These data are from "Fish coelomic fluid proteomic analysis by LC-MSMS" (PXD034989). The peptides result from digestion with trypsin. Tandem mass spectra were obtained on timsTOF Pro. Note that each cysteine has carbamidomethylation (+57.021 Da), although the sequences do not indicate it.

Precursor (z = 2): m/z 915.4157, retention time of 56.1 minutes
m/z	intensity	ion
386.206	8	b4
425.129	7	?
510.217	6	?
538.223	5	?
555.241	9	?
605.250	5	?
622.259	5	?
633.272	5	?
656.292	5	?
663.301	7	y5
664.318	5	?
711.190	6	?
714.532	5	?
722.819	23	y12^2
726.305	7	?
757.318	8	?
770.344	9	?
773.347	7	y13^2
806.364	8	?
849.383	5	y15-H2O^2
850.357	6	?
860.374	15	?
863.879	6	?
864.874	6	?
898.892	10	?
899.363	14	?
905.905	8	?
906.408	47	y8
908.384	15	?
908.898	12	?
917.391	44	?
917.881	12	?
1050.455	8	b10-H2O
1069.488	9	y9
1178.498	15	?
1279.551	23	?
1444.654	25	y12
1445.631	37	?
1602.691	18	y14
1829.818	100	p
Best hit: NLGTPYDYGSVMHYGR (90%)
Matched intensity: 45% | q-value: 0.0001 | Observed mass: 1828.817 Da | Residues the ladder does not order: N1-L2, P5-D7, G9-V11, M12-R16